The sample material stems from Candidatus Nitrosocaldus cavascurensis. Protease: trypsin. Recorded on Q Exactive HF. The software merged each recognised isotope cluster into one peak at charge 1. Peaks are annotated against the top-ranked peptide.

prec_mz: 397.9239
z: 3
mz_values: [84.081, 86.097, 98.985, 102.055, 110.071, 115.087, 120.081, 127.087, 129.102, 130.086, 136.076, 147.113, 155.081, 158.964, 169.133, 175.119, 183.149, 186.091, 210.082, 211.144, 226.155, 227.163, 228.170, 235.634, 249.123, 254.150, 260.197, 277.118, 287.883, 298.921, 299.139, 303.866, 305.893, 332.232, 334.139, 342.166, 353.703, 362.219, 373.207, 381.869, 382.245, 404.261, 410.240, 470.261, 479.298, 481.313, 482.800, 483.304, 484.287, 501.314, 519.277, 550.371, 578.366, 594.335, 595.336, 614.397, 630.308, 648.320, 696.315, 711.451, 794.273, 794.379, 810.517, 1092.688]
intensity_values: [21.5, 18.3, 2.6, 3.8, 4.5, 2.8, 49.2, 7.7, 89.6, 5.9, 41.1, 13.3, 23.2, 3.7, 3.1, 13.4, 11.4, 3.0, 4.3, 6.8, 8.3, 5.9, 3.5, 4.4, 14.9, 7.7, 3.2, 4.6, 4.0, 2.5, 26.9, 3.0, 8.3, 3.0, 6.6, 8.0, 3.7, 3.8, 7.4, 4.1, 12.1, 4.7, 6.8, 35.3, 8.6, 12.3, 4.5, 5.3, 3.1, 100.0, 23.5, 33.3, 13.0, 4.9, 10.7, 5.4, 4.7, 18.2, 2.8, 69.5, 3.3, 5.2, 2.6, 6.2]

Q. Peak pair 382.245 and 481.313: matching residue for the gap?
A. Observed 99.068, residue mass 99.068, matched to valine (V).

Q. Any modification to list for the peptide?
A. No reportable modification.

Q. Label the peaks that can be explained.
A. 175.12 y1 | 404.26 y3 | 501.31 y4 | 614.40 y5 | 711.45 y6 | 810.52 y7 | 482.80 y9^2 | 1092.69 y10 | 228.17 b2 | 382.25 b4 | 481.31 b5 | 578.37 b6 | 483.30 y4-H2O | 484.29 y4-NH3 | 211.14 b2-NH3 | 550.37 a6 | 254.15 GPV internal | 84.08 imm K-NH3 | 86.10 imm L/I

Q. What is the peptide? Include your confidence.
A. VKGPVPLPTKR
Reliability: near certain
Lower-ranked matches: -

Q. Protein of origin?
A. Small ribosomal subunit protein uS10 (rps10p, A0A2K5AQP7), residues 35 to 45.